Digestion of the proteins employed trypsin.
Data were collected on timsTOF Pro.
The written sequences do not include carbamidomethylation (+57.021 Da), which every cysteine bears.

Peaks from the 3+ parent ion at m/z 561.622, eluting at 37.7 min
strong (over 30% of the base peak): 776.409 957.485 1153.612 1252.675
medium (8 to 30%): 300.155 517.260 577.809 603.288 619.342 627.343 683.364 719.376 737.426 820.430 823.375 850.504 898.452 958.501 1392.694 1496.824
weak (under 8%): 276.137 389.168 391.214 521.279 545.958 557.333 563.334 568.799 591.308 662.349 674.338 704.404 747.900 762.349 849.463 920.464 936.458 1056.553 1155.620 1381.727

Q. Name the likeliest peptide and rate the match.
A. MGIEVPVHTGAEMLAK (confidence 99%)

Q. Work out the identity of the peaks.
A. 300.155 internal-GIE, 568.799 y11-NH3^2, 591.308 y5, 662.349 y6, 719.376 y7, 747.900 y14^2, 776.409 y15^2, 820.430 y8, 957.485 y9, 1056.553 y10, 1153.612 y11, 1252.675 y12, 1381.727 y13

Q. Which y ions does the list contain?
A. y5, y6, y7, y8, y9, y10, y11, y12, y13, y14 and y15.

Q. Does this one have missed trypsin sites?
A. No.

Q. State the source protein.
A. KDO2-lipid IV(A) lauroyltransferase (SAMN05444388_11431, A0A1M5UKN0), residues 206 to 221.